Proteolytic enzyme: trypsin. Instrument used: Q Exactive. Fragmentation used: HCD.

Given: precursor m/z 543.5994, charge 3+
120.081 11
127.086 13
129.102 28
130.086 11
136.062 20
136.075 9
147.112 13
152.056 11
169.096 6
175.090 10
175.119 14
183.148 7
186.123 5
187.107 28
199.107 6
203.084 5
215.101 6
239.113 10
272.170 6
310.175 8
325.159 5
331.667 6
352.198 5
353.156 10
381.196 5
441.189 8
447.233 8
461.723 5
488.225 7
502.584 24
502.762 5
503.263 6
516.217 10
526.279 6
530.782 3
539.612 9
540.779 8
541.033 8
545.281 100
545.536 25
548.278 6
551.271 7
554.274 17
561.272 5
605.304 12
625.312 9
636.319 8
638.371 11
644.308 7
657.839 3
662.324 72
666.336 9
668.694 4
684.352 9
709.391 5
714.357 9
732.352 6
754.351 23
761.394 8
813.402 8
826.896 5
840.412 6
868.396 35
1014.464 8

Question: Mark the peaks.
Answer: y_1-H2O (129.102), y_1-NH3 (130.086), imm(Y) (136.075), y_1 (147.112), a_2 (175.090), b_2 (203.084), y_2 (310.175), y_6²⁺ (331.667), internal THI (352.198), internal GGTH (353.156), y_7²⁺ (381.196), b_4 (441.189), y_3 (447.233), a_5 (526.279), y_4 (548.278), b_5 (554.274), y_5 (605.304), b_6 (625.312), y_6-H2O (644.308), y_6 (662.324), b_7 (754.351), y_7 (761.394), b_8 (868.396)

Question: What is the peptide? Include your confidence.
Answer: AMTHIAENVGGTHYK
Match probability: 99%
Not ruled out: none

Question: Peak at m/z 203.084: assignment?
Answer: That's b_2 at m/z 203.084, in other words the first 2 residues (AM), charge 1+.

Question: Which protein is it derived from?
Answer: Bacterial ceramide synthase (bcerS, A0A0H3C8X0), residues 361 to 375.